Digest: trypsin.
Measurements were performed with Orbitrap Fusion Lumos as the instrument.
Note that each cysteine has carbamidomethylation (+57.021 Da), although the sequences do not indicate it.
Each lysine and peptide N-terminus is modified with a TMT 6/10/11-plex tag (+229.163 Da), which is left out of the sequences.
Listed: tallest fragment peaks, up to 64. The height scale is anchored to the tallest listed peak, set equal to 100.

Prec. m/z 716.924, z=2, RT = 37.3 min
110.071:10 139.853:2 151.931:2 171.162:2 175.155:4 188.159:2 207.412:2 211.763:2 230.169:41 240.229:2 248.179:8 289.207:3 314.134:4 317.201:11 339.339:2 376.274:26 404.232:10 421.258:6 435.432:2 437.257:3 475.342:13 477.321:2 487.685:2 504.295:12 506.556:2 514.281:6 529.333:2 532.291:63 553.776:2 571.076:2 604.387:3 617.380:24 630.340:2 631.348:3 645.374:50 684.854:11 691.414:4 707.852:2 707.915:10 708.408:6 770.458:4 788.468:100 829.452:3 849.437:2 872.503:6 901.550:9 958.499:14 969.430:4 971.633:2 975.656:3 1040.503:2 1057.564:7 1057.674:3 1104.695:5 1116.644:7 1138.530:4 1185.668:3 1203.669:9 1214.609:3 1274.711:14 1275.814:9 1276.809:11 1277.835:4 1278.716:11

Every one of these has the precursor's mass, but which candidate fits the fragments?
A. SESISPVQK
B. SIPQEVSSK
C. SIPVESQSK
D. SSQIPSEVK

D, which is SSQIPSEVK.

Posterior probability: 99%
Explained peaks:
mz,ion
230.17,whole tag
289.21,a1+
314.13,int(PSE)
317.20,b1+
376.27,y1+
404.23,b2+
475.34,y2+
504.30,a3+
514.28,b3-H2O+
532.29,b3+
604.39,y3+
617.38,a4+
645.37,b4+
691.41,y4+
707.92,precursor-H2O++
708.41,precursor-NH3++
770.46,y5-H2O+
788.47,y5+
829.45,b6+
901.55,y6+
958.50,b7+
1057.56,b8+
1116.64,y8+